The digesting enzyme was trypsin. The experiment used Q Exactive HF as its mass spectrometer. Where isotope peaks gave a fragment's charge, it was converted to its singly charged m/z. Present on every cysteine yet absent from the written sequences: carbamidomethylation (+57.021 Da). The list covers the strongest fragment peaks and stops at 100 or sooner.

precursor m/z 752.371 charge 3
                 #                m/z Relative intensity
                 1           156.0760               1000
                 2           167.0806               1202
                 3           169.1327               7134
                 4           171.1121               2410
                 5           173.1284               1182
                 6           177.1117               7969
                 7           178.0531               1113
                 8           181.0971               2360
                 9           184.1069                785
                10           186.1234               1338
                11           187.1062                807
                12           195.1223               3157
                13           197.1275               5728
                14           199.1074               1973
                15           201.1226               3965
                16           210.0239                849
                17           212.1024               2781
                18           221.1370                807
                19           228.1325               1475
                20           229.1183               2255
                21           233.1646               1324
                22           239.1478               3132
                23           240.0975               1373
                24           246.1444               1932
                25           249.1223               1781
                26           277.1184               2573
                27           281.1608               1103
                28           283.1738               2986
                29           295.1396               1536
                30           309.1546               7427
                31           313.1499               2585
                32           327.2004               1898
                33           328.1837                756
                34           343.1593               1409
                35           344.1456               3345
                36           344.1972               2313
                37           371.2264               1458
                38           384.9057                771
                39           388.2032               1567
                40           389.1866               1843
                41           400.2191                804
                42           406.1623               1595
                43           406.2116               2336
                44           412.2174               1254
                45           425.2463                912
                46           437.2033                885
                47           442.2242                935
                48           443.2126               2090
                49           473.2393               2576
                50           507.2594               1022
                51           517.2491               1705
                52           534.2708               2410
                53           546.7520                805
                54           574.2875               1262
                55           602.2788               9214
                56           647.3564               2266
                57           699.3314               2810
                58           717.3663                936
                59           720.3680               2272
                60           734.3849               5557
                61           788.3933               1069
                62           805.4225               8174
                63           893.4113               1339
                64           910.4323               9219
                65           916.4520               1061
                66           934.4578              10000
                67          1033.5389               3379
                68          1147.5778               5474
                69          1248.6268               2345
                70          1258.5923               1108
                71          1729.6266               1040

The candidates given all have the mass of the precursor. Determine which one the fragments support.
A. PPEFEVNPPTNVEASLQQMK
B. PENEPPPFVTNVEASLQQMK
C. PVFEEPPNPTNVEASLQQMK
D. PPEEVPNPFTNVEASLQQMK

C
Matched b and y ions: 12 for A, 10 for B, 16 for C and 10 for D.

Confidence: 99%
Identified fragments: 169.1327 a2, 171.1121 int(PT-CO), 173.1284 int(SL-CO), 181.0971 int(PT-H2O), 184.1069 int(PN-CO), 197.1275 b2, 199.1074 int(PT), 201.1226 int(SL), 212.1024 int(PN), 229.1183 int(VE), 249.1223 int(FE-CO), 277.1184 int(FE), 295.1396 int(NPT-H2O), 309.1546 int(PPN), 313.1499 int(NPT), 343.1593 int(NVE), 344.1972 b3, 388.2032 y3-H2O, 389.1866 y3-NH3, 400.2191 int(ASLQ), 406.1623 int(FEE), 406.2116 y3, 412.2174 int(PTNV), 473.2393 b4, 507.2594 int(PPNPT), 517.2491 y4-NH3, 534.2708 y4, 574.2875 y10++, 602.2788 b5, 647.3564 y5, 699.3314 b6, 717.3663 y6-NH3, 734.3849 y6, 788.3933 y7-NH3, 805.4225 y7, 893.4113 b8-NH3, 910.4323 b8, 916.4520 y8-H2O, 934.4578 y8, 1033.5389 y9, 1147.5778 y10, 1248.6268 y11